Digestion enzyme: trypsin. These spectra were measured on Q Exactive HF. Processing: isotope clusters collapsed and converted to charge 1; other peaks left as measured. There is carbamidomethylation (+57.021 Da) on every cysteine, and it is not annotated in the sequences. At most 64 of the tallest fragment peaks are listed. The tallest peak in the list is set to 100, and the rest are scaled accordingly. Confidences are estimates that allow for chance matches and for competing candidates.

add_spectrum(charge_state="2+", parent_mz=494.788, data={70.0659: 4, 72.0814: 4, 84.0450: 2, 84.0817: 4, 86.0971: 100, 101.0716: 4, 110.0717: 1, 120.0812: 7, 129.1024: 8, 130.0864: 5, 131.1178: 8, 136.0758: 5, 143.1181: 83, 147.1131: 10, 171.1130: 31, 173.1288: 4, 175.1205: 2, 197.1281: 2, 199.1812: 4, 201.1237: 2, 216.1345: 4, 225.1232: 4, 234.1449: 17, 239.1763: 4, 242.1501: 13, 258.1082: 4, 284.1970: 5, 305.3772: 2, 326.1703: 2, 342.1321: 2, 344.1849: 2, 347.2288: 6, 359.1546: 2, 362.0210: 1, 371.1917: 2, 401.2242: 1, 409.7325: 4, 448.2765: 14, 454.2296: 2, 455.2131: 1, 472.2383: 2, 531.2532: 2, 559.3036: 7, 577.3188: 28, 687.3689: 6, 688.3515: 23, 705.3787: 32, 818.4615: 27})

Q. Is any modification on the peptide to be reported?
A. None to report.

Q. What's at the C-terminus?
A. The residue is lysine (K).

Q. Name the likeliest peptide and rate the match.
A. GLLQETLSK
Probability correct: 0.99

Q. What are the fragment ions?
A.
- 147.1131: y1
- 234.1449: y2
- 347.2288: y3
- 448.2765: y4
- 577.3188: y5
- 705.3787: y6
- 818.4615: y7
- 409.7325: y7++
- 171.1130: b2
- 284.1970: b3
- 129.1024: y1-H2O
- 130.0864: y1-NH3
- 216.1345: y2-H2O
- 559.3036: y5-H2O
- 687.3689: y6-H2O
- 688.3515: y6-NH3
- 344.1849: y6-H2O++
- 401.2242: y7-NH3++
- 143.1181: a2
- 173.1288: int. LS-CO
- 201.1237: int. LS
- 242.1501: int. LQ
- 258.1082: int. QE
- 359.1546: int. QET
- 371.1917: int. LQE
- 472.2383: int. LQET
- 84.0450: Imm-E-H2O
- 84.0817: Imm-K-NH3
- 86.0971: Imm-L/I
- 101.0716: Imm-Q

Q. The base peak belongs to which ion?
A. m/z 86.0971 is due to Imm-L/I, that is, the immonium ion of leucine or isoleucine.